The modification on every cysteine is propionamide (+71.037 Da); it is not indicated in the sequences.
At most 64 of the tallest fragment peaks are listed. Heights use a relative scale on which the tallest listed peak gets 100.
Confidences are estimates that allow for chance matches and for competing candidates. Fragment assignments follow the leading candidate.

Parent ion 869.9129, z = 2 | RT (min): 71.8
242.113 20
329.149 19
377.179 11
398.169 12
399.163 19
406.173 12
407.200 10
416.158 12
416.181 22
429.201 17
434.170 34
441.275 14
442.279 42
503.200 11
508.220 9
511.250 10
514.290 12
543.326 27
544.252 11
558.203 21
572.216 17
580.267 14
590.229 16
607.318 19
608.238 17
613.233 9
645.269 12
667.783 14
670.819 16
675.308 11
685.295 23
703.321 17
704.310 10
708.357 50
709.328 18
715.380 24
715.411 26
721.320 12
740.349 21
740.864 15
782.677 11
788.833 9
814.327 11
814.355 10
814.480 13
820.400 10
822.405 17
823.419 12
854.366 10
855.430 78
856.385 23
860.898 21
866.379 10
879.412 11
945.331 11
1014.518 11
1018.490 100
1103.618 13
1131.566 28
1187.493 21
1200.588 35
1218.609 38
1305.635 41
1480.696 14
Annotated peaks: {"1018.490": "y8", "1305.635": "y11", "1218.609": "y10", "1200.588": "y10-H2O", "434.170": "b5", "1131.566": "y9", "860.898": "prec-H2O²⁺", "709.328": "b14-H2O²⁺", "703.321": "b8-H2O", "608.238": "b7", "590.229": "b7-H2O", "406.173": "a5", "416.158": "b5-H2O", "721.320": "b8", "503.200": "b6-H2O"}
Best candidate: AAGSM[+15.9949]SSLERERSGER
Match confidence: fairly confident
Close rivals: none found
Modifications: oxidation on M5
Theoretical neutral mass: 1737.8064 Da
Share of listed intensity explained: 33%
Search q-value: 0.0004
Protein: Roundabout homolog 3 (ROBO3, Q96MS0)
Position in protein: 1287-1302
Organism: Homo sapiens
Order not fixed by the main ion series: A1-M5, E9-R16

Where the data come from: Origin (species): Homo sapiens. The sample: material: cerebral cortex; clinical group: chronic traumatic encephalopathy; extract: sarkosyl-insoluble fraction. Enzyme used for proteolysis: trypsin. Instrument | timsTOF Pro.